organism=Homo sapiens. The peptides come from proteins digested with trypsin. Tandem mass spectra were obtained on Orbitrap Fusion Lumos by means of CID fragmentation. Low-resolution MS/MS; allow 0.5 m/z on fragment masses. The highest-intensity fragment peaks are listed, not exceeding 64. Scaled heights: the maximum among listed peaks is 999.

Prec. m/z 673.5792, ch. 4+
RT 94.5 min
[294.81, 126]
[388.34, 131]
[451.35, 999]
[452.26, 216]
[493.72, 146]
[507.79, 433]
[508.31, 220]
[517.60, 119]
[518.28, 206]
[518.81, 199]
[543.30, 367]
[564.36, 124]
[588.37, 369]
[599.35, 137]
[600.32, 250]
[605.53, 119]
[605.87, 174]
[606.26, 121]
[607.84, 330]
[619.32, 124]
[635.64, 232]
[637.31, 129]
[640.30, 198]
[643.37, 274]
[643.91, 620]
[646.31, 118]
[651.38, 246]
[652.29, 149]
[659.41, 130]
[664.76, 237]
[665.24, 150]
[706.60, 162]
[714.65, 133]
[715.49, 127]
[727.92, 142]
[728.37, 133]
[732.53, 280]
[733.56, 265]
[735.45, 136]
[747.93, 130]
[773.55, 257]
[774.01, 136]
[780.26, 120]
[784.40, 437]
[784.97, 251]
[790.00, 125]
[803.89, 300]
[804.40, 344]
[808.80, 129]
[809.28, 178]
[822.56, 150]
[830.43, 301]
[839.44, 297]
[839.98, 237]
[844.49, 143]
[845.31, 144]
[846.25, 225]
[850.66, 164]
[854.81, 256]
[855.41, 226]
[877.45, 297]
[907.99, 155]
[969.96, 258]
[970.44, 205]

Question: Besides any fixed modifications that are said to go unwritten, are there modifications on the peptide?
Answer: Yes, record a TMTpro tag on the N-terminus and a TMTpro tag on K17.

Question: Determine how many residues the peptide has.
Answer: Peptide length = 17 residues.

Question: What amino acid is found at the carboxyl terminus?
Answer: Lysine (K)

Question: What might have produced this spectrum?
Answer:
1. [+304.2071]-PSQMEHAMETMMFTFHK[+304.2071] - 0.99

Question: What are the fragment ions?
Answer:
mz,ion
451.35,y(1)
588.37,y(2)
735.45,y(3)
803.89,y(10) 2+
839.44,y(11) 2+
907.99,y(12) 2+
877.45,b(5)
507.79,b(6) 2+
543.30,b(7) 2+
854.81,b(12) 2+
599.35,b(3)-H2O
452.26,y(1) isotope

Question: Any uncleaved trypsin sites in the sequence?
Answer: Count: 0.

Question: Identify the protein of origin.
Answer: Protein S100-A10 (S100A10, P60903), residues 2 to 18.

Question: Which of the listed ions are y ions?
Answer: y1, y2, y3, y10, y11 and y12.

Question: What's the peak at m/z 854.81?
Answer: Ion: b(12) 2+. m/z: 854.81. Corresponds to the first 12 residues (PSQMEHAMETMM), charge 2+.